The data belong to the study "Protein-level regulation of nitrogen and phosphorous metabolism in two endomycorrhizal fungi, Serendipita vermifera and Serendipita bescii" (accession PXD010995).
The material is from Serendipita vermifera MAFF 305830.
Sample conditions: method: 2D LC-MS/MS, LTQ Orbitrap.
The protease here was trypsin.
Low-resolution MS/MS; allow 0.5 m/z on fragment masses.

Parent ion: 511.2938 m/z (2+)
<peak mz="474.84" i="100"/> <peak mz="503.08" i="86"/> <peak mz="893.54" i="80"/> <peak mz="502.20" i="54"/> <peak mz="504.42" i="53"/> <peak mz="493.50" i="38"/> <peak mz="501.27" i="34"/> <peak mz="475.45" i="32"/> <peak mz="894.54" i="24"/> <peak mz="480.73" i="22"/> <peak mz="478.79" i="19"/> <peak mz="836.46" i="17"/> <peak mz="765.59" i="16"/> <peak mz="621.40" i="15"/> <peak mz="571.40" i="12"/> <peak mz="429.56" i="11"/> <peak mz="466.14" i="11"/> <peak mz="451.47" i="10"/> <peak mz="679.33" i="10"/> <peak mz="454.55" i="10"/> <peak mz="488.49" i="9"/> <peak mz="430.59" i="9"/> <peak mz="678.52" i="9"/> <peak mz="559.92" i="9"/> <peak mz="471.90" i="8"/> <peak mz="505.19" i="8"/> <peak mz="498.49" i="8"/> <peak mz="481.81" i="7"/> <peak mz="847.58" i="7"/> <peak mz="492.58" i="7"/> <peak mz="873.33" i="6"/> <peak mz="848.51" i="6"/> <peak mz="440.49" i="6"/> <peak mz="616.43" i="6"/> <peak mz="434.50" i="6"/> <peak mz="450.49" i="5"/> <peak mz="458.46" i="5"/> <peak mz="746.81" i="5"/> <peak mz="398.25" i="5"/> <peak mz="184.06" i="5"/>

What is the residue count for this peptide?
It has 10 residues.

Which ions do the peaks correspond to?
m/z 893.54: y9
m/z 502.20: prec-H2O^2
m/z 894.54: y9 iso1
m/z 836.46: y8
m/z 765.59: y7
m/z 621.40: y5
m/z 571.40: b7
m/z 451.47: y3
m/z 678.52: y6
m/z 847.58: b9

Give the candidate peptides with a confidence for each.
* KGASGAVLYR, 0.99

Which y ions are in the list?
y3, y5, y6, y7, y8 and y9.